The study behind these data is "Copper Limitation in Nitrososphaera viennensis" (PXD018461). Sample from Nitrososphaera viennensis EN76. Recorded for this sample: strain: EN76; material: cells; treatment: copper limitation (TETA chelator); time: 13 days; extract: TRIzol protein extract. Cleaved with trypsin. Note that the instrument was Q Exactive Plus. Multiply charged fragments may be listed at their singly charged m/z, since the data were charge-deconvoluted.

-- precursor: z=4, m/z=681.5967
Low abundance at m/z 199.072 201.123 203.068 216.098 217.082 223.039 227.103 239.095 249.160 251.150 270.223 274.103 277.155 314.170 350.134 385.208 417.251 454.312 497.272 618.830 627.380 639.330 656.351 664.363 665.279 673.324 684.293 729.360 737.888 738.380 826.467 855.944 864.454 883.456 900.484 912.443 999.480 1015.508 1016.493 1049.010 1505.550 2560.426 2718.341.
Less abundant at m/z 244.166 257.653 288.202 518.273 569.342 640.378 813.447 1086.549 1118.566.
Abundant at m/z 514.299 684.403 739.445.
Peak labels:
288.202  y2 +LR
417.251  y3 +E
514.299  y4 +P
257.653  y4^2+
627.380  y5 +L
684.403  y6 +G
813.447  y7 +E
900.484  y8 +S
1015.508  y9 +D
1086.549  y10 +A
454.312  b4
569.342  b5 +D
640.378  b6 +A
739.445  b7 +V
826.467  b8 +S
656.351  b12^2+
737.888  b13^2+ +Y
912.443  b16^2+ +YAD
1049.010  b19^2+ +SEG
497.272  y4-NH3
883.456  y8-NH3
729.360  b13-NH3^2+
199.072  int(SE-H2O)
203.068  int(DS)
217.082  int(SE)
227.103  int(PE)
274.103  int(ADS)
350.134  int(YAD)
Leading candidate: RALIDAVSKNENYYADSEGLPELR
Match confidence: 99%
Modifications: none
Error: +0.5 ppm
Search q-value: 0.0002
From protein: Aminotransferase (NVIE_027470, A0A060HKI3)
Residues: 52-75
Observed mass: 2722.358 Da